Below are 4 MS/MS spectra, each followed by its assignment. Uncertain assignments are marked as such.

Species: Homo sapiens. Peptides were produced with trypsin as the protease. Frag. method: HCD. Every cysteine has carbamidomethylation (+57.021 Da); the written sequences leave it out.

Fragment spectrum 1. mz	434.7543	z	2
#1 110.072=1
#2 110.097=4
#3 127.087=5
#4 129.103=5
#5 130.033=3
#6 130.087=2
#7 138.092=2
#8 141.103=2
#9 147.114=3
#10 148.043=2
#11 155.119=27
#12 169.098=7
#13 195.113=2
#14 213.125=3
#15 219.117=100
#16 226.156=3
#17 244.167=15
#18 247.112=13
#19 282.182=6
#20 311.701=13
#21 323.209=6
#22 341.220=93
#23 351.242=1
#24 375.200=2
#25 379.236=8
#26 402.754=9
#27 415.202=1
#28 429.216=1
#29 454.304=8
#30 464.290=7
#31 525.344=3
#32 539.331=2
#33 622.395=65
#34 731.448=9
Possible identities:
1. M[+15.9949]VPALPPK [99%]
Monoisotopic mass: 867.4888 Da; Precursor mass error: +6.0 ppm; Organism: Homo sapiens
Annotation: 147.11 [y1] | 244.17 [y2] | 341.22 [y3] | 454.30 [y4] | 525.34 [y5] | 622.40 [y6] | 311.70 [y6^2] | 247.11 [b2] | 415.20 [b4] | 129.10 [y1-H2O] | 130.09 [y1-NH3] | 226.16 [y2-H2O] | 323.21 [y3-H2O] | 464.29 [b5-CH4SO] | 219.12 [a2] | 402.75 [precursor-CH4SO^2] | 141.10 [internal PA-CO] | 169.10 [internal PA] | 195.11 [internal PP] | 282.18 [internal PAL] | 379.24 [internal PALP]

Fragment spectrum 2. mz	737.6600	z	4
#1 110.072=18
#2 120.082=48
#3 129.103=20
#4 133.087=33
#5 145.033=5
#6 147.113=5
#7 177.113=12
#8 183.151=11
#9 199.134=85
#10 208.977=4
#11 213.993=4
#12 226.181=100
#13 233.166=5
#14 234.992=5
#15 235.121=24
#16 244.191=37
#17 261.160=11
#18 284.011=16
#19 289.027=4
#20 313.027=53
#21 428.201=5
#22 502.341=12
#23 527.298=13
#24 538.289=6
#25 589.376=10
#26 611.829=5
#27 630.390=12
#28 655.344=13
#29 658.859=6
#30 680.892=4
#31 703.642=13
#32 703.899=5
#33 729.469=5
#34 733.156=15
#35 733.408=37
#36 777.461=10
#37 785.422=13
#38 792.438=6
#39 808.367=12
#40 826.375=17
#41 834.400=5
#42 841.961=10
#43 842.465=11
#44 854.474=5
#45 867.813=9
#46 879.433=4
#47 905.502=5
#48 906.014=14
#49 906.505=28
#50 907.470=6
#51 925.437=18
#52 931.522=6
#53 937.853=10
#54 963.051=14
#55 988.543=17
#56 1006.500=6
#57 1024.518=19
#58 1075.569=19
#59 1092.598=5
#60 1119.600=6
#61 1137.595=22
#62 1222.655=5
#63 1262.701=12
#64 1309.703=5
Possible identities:
1. HPLFSEDVVLKLFLSFSGSDVQNKLK [99%]
Monoisotopic mass: 2946.5855 Da; Precursor mass error: +8.6 ppm; Organism: Homo sapiens
Annotation: 147.11 [y1] | 502.34 [y4] | 630.39 [y5] | 729.47 [y6] | 931.52 [y8] | 988.54 [y9] | 1075.57 [y10] | 538.29 [y10^2] | 1222.66 [y11] | 611.83 [y11^2] | 655.34 [y12^2] | 785.42 [y14^2] | 841.96 [y15^2] | 906.01 [y16^2] | 235.12 [b2] | 826.38 [b7] | 925.44 [b8] | 1024.52 [b9] | 1137.60 [b10] | 129.10 [y1-H2O] | 808.37 [b7-H2O] | 1006.50 [b9-H2O] | 1119.60 [b10-H2O] | 680.89 [b12-H2O^2] | 854.47 [b15-H2O^2] | 733.16 [precursor-H2O^4] | 733.41 [precursor-NH3^4] | 110.07 [imm(H)] | 120.08 [imm(F)] | 842.47 [y15^2+i]

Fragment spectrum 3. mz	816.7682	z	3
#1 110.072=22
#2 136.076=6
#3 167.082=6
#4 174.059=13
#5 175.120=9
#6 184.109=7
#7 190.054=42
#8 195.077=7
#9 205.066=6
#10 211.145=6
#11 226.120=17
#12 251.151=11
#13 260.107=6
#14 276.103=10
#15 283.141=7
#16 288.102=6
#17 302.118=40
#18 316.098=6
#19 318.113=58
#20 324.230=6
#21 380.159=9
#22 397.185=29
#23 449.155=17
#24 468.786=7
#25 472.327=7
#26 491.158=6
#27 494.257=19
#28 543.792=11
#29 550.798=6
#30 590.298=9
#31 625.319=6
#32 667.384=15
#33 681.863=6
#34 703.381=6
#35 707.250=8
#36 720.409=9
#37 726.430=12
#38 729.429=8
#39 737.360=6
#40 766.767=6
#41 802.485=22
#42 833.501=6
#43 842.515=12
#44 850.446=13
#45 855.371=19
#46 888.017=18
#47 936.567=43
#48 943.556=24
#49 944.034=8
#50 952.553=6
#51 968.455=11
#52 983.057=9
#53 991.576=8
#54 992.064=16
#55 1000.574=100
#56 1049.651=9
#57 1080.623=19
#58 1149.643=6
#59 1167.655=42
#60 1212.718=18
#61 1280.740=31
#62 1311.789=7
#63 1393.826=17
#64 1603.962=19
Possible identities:
1. [+42.0106]-M[+15.9949]QMPQGNPLLLSHTLQELLAR [55%]
2. [+42.0106]-MQM[+15.9949]PQGNPLLLSHTLQELLAR [40%]
Organism: Homo sapiens
Annotation under the best match: 175.12 [y1] | 472.33 [y4] | 729.43 [y6] | 842.52 [y7] | 943.56 [y8] | 1080.62 [y9] | 1167.66 [y10] | 1280.74 [y11] | 1393.83 [y12] | 1603.96 [y14] | 802.49 [y14^2] | 888.02 [y16^2] | 1000.57 [y18^2] | 667.38 [y18^3] | 190.05 [b1] | 318.11 [b2] | 449.16 [b3] | 1149.64 [y10-H2O] | 991.58 [y18-H2O^2] | 992.06 [y18-NH3^2] | 211.15 [internal PL] | 226.12 [internal PQ] | 260.11 [internal QM] | 283.14 [internal PQG] | 324.23 [internal PLL] | 397.19 [internal PQGN] | 110.07 [imm(H)]

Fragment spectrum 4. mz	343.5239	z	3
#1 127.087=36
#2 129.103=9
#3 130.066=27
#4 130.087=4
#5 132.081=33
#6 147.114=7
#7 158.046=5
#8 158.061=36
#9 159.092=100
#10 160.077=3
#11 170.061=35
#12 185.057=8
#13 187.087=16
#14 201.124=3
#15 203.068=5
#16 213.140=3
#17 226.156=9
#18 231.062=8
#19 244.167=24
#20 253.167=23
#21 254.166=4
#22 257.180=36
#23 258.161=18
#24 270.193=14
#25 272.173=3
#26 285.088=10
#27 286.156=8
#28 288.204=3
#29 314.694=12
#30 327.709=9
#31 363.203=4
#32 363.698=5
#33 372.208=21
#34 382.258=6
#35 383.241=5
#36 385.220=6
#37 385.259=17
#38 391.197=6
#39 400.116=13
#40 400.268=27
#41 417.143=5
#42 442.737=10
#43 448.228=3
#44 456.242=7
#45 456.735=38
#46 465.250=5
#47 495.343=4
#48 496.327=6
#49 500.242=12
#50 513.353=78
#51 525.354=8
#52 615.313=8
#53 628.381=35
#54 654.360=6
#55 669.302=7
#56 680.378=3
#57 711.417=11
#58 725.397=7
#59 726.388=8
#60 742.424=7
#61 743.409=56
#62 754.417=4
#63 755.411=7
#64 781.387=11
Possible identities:
1. VWN[+0.9840]DLRPK [99%]
Monoisotopic mass: 1027.5451 Da; Precursor mass error: +4.6 ppm; Organism: Homo sapiens
Annotation: 147.11 [y1] | 244.17 [y2] | 400.27 [y3] | 513.35 [y4] | 257.18 [y4^2] | 628.38 [y5] | 314.69 [y5^2] | 743.41 [y6] | 372.21 [y6^2] | 465.25 [y7^2] | 286.16 [b2] | 129.10 [y1-H2O] | 130.09 [y1-NH3] | 226.16 [y2-H2O] | 382.26 [y3-H2O] | 383.24 [y3-NH3] | 495.34 [y4-H2O] | 496.33 [y4-NH3] | 725.40 [y6-H2O] | 726.39 [y6-NH3] | 363.20 [y6-H2O^2] | 363.70 [y6-NH3^2] | 456.24 [y7-H2O^2] | 456.74 [y7-NH3^2] | 258.16 [a2] | 203.07 [internal N[+0.9840]D-CO] | 231.06 [internal N[+0.9840]D] | 270.19 [internal LR] | 385.22 [internal DLR] | 417.14 [internal WN[+0.9840]D] | 159.09 [imm(W)]